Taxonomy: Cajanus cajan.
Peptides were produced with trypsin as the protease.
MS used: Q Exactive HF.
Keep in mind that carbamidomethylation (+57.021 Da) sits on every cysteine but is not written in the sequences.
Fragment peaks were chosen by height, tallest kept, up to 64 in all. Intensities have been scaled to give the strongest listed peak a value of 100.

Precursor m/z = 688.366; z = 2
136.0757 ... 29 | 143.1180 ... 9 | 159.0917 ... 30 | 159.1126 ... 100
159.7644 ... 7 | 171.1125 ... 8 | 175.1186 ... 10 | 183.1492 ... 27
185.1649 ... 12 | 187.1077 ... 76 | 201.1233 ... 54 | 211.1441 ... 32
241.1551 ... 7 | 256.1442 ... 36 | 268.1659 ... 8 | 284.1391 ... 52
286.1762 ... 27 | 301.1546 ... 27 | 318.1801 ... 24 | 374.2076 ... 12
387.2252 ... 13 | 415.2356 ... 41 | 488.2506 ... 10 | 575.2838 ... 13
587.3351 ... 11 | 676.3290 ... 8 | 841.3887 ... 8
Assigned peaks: 318.1801 is y2 +WL, 415.2356 is y3 +P, 187.1077 is b2 +SV, 286.1762 is b3 +V, 387.2252 is b4 +T, 268.1659 is b3-H2O, 159.1126 is a2, 183.1492 is int(PL-CO), 201.1233 is int(VT), 211.1441 is int(PL), 256.1442 is int(PW-CO), 284.1391 is int(PW), 374.2076 is int(PLY), 488.2506 is int(PLYN), 575.2838 is int(PLYNS), 136.0757 is immonium Y, 159.0917 is immonium W
ID: SVVTPLYNSPWL [toss-up]; else SVVTPIYNSPWL [long shot]